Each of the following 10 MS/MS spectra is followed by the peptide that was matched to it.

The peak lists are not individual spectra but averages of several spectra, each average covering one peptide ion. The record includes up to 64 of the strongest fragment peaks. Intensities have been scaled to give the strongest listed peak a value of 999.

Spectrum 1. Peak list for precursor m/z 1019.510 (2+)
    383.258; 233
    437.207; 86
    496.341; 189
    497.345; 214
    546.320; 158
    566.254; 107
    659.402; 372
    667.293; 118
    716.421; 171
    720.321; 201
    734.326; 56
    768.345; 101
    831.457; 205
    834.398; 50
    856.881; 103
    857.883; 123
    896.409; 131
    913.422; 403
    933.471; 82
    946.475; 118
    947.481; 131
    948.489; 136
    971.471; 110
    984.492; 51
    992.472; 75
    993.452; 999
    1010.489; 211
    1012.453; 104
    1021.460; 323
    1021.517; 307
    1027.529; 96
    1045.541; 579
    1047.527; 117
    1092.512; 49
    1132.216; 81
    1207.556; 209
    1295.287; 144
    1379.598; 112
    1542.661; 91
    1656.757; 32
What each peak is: 383.258 = b4, 437.207 = y3, 496.341 = b5, 566.254 = y4, 659.402 = b6, 667.293 = y5, 716.421 = b7, 768.345 = y6, 831.457 = b8, 856.881 = y15(2+), 896.409 = y7, 913.422 = y16(2+), 946.475 = b9, 947.481 = b9+i, 948.489 = b9+2i, 993.452 = y8, 1010.489 = prec-H2O(2+), 1027.529 = b10-H2O, 1045.541 = b10, 1092.512 = y9, 1207.556 = y10, 1379.598 = y12, 1542.661 = y13
Shortlist: {"IVIGLYGDDVPQTTEN[Deamidated]FR": "high"}
Matched intensity: 69%
Bond coverage: 14 of 17

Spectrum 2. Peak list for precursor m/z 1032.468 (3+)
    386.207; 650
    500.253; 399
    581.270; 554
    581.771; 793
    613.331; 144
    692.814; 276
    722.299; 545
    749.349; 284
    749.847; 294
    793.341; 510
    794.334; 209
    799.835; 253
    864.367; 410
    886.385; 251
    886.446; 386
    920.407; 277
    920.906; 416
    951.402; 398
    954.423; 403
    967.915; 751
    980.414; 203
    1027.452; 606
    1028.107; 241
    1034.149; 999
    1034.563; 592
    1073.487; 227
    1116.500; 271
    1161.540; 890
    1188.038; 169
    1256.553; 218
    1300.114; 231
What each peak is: 581.270 = y10(2+), 581.771 = y10(2+)+i, 692.814 = b11(2+), 722.299 = y5, 749.349 = b12(2+), 749.847 = b12(2+)+i, 793.341 = y6, 794.334 = y6+i, 799.835 = y13(2+), 864.367 = y7, 886.385 = b14(2+), 920.407 = y15(2+), 920.906 = y15(2+)+i, 951.402 = y8, 967.915 = b15(2+), 980.414 = b8, 1116.500 = b18(2+), 1161.540 = y10, 1256.553 = b10
Shortlist: {"IDKEYTDDYIQIC[Carbamidomethyl]NYPLSAAC[Carbamidomethyl]C[Carbamidomethyl]LNR": "fairly high"}
Matched intensity: 61%
Bond coverage: 10 of 24

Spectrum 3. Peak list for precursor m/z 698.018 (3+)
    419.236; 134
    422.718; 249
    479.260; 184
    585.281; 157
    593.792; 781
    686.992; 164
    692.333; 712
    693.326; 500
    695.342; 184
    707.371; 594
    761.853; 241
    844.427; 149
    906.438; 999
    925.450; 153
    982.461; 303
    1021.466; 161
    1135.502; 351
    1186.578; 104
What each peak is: 419.236 = y3, 422.718 = b7(2+), 479.260 = b8(2+), 585.281 = b10-NH3(2+), 593.792 = b10(2+), 692.333 = prec-NH3(3+), 693.326 = y11(2+), 695.342 = y5, 707.371 = b6, 761.853 = y12(2+), 844.427 = b7, 906.438 = y7, 982.461 = y16(2+), 1021.466 = y8, 1135.502 = y9, 1186.578 = b10
Shortlist: {"KDNVLHHLNDPNFEMIR": "high"}
Matched intensity: 95%
Bond coverage: 9 of 16

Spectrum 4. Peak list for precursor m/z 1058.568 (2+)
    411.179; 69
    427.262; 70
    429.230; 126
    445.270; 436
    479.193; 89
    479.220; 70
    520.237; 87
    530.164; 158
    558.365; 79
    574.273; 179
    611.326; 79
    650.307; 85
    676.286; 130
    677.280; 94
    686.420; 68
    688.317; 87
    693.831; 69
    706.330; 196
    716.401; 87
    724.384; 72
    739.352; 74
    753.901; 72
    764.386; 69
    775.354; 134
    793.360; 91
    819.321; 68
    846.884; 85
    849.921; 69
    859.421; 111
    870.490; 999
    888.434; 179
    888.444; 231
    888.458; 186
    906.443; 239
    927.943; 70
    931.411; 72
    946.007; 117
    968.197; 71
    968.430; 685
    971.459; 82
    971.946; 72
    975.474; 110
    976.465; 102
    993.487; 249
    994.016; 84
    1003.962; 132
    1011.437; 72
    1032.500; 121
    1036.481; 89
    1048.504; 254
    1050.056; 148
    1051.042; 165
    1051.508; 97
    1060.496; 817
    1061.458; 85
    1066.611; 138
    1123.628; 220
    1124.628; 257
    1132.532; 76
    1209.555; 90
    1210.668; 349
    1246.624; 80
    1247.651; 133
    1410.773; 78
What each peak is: 427.262 = y4-H2O, 429.230 = b4, 445.270 = y4, 574.273 = b5-H2O, 686.420 = y6, 688.317 = b6-H2O, 706.330 = b6, 753.901 = y15-H2O(2+), 775.354 = b7-H2O, 793.360 = b7, 870.490 = y8, 888.444 = b8-H2O, 906.443 = b8, 975.474 = b9-H2O, 976.465 = b9-H2O+i, 993.487 = b9, 1032.500 = b10-H2O, 1050.056 = prec-NH3(2+), 1066.611 = y10, 1123.628 = y11, 1124.628 = y11+i, 1210.668 = y12, 1246.624 = b12, 1410.773 = y14
Shortlist: {"LDLSYNSLSGPVPSQIGQLK": "high"}
Matched intensity: 48%
Bond coverage: 9 of 19

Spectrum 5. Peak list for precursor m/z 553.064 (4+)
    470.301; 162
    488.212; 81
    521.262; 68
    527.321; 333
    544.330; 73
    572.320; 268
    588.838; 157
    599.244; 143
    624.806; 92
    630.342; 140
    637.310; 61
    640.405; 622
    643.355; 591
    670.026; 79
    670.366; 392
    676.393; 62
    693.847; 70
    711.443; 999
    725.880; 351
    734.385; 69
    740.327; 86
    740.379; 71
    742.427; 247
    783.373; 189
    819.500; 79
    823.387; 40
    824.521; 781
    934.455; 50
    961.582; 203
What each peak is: 470.301 = y4, 527.321 = y5, 544.330 = a5, 572.320 = b5, 588.838 = y12(2+), 624.806 = b12(2+), 640.405 = y6, 643.355 = b6, 670.366 = y13(2+), 711.443 = y7, 725.880 = y14-NH3(2+), 734.385 = y14(2+), 742.427 = b7, 824.521 = y8, 961.582 = y9
Shortlist: {"IAHHIAVQYGTGHLALGPVVR": "high"}
Matched intensity: 81%
Bond coverage: 11 of 20

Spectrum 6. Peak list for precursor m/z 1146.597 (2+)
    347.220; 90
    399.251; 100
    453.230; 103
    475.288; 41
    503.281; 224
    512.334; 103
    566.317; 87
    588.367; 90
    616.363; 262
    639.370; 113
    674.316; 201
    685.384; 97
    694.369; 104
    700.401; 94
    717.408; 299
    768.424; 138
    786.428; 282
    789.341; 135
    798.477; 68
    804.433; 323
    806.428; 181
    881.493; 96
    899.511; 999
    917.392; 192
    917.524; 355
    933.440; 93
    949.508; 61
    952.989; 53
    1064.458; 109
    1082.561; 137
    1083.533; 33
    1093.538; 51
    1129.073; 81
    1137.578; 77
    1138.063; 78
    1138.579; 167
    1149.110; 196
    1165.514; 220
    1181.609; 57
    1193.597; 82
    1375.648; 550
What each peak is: 475.288 = a4, 503.281 = b4, 588.367 = a5, 616.363 = b5, 674.316 = y6, 717.408 = b6, 786.428 = b7-H2O, 789.341 = y7, 804.433 = b7, 899.511 = b8-H2O, 917.392 = y8, 917.524 = b8, 1064.458 = y9, 1137.578 = prec-H2O(2+), 1138.063 = prec-NH3(2+), 1138.579 = prec-NH3(2+)+i, 1165.514 = y10, 1375.648 = y12
Shortlist: {"LFELLTSLPITFQDPSNNSR": "high"}
Matched intensity: 67%
Bond coverage: 10 of 19

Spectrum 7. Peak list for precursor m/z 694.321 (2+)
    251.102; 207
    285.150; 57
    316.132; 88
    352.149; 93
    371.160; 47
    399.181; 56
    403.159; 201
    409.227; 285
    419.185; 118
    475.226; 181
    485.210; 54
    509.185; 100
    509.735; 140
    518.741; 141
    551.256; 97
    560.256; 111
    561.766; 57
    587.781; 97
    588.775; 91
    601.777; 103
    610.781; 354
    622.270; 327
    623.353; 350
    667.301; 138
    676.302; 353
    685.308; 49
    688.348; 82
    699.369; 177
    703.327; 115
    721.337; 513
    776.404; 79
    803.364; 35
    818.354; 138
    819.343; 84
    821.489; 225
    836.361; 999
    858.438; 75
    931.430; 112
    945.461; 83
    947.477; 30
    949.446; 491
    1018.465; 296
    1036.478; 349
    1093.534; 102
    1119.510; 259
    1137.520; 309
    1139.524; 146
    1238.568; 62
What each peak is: 251.102 = y2, 352.149 = y3, 475.226 = b8(2+), 485.210 = internal PC[Carbamidomethyl]NL, 509.185 = b4, 509.735 = b9-H2O(2+), 518.741 = b9(2+), 560.256 = b10-H2O(2+), 610.781 = b11-H2O(2+), 622.270 = b5, 685.308 = prec-H2O(2+), 703.327 = b6-H2O, 721.337 = b6, 818.354 = b7-H2O, 819.343 = b7-NH3, 836.361 = b7, 931.430 = b8-H2O, 949.446 = b8, 1018.465 = b9-H2O, 1036.478 = b9, 1119.510 = b10-H2O, 1137.520 = b10, 1238.568 = b11
Shortlist: {"HPC[Carbamidomethyl]NLVDLSTTM": "high"}
Matched intensity: 63%
Bond coverage: 8 of 11

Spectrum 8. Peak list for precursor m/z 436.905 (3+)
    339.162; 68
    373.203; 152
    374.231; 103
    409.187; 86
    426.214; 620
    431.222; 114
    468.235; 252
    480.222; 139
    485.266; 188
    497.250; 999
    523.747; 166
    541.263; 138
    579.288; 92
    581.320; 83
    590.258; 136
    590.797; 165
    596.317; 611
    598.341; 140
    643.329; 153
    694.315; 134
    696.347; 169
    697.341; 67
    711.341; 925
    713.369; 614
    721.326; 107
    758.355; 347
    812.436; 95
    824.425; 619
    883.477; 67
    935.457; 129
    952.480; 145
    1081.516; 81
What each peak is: 409.187 = y3-NH3, 426.214 = y3, 431.222 = prec-NH3(3+), 468.235 = b4-NH3, 480.222 = y4-NH3, 485.266 = b4, 497.250 = y4, 541.263 = y9(2+), 579.288 = y5-NH3, 581.320 = b5-NH3, 590.797 = y10(2+), 596.317 = y5, 598.341 = b5, 694.315 = y6-NH3, 696.347 = b6-NH3, 697.341 = b6-NH3+i, 711.341 = y6, 713.369 = b6, 812.436 = b7, 824.425 = y7, 883.477 = b8, 935.457 = y8-NH3, 952.480 = y8, 1081.516 = y9
Shortlist: {"KVEQLDVAHNR": "high"}
Matched intensity: 84%
Bond coverage: 8 of 10

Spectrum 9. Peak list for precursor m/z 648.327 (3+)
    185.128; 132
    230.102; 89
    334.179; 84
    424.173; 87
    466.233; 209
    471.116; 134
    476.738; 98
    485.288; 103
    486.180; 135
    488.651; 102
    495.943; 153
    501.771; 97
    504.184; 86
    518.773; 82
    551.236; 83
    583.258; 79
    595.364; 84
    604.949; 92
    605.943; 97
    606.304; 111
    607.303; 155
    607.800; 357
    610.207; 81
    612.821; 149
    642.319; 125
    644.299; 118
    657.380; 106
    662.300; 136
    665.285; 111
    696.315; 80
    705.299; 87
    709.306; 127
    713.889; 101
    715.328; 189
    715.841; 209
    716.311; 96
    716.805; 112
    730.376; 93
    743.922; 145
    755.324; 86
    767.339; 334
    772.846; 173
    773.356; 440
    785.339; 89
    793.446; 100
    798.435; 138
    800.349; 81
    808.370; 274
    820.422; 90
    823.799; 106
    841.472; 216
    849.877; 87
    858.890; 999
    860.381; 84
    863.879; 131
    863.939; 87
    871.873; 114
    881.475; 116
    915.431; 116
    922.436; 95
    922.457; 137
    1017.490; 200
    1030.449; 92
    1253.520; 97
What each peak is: 334.179 = internal PVH, 466.233 = y4, 607.303 = y10(2+), 642.319 = prec-H2O(3+), 715.328 = y12(2+), 715.841 = y12(2+)+i, 767.339 = y6, 772.846 = y13(2+), 808.370 = y14(2+), 849.877 = y15-H2O(2+), 858.890 = y15(2+), 915.431 = y16(2+), 1017.490 = y8
Shortlist: {"ILTADSEPVHIWDFSGR": "high"}
Matched intensity: 34%
Bond coverage: 9 of 16

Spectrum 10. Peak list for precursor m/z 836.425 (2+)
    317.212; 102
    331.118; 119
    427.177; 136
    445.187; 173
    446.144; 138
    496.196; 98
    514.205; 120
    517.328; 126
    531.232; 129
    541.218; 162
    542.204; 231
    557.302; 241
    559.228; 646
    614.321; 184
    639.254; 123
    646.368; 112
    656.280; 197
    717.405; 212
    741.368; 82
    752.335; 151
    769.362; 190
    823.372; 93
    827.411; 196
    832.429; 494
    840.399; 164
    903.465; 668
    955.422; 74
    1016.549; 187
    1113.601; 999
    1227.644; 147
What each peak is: 317.212 = y3, 331.118 = internal SEN, 427.177 = b4-H2O, 445.187 = b4, 446.144 = internal DSEN, 517.328 = y5, 531.232 = a5, 541.218 = b5-H2O, 542.204 = b5-NH3, 557.302 = y11(2+), 559.228 = b5, 614.321 = y12(2+), 639.254 = b6-NH3, 646.368 = y6, 656.280 = b6, 717.405 = y7, 741.368 = a7, 752.335 = b7-NH3, 769.362 = b7, 823.372 = b8-NH3, 827.411 = prec-H2O(2+), 832.429 = y8, 840.399 = b8, 903.465 = y9, 955.422 = b9, 1016.549 = y10, 1113.601 = y11, 1227.644 = y12
Shortlist: {"LDSENPIADAESIVAK": "high"}
Matched intensity: 97%
Bond coverage: 9 of 15

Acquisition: The sample originates from Zea mays. Note that fragmentation was by CID.